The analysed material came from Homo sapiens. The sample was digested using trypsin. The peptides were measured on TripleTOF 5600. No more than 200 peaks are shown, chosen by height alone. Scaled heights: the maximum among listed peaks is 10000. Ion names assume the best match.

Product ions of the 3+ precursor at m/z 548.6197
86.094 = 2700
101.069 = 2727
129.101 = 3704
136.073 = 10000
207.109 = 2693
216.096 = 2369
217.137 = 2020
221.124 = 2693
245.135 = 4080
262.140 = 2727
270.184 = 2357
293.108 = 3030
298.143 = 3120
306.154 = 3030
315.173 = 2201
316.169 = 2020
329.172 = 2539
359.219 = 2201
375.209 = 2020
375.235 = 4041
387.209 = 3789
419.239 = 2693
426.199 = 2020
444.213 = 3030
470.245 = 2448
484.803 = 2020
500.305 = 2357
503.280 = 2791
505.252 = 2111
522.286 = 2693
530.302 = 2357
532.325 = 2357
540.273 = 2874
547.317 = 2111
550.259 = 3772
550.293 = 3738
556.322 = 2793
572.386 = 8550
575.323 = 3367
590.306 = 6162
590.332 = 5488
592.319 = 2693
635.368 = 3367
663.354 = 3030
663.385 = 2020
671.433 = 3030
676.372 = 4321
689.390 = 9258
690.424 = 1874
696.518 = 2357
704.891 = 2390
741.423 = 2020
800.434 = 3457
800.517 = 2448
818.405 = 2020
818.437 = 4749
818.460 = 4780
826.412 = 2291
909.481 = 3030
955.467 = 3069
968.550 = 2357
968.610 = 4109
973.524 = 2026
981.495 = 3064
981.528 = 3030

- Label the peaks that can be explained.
  86.09 immonium L/I | 217.14 a2 | 245.14 b2 | 262.14 y2 | 316.17 b3 | 387.21 b4 | 444.21 int EVSQ | 503.28 y4 | 550.26 b5 | 590.31 y5 | 663.35 b6 | 689.39 y6 | 818.44 y7 | 826.41 b7 | 955.47 b8 | 981.50 y8

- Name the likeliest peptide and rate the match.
  MLAAYLYEVSQLKD - firm

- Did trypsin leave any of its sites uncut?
  The peptide has 1, after K13.

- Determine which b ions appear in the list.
  b2, b3, b4, b5, b6, b7 and b8.

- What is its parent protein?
  Cytosolic non-specific dipeptidase (CNDP2, Q96KP4), residues 462 to 475.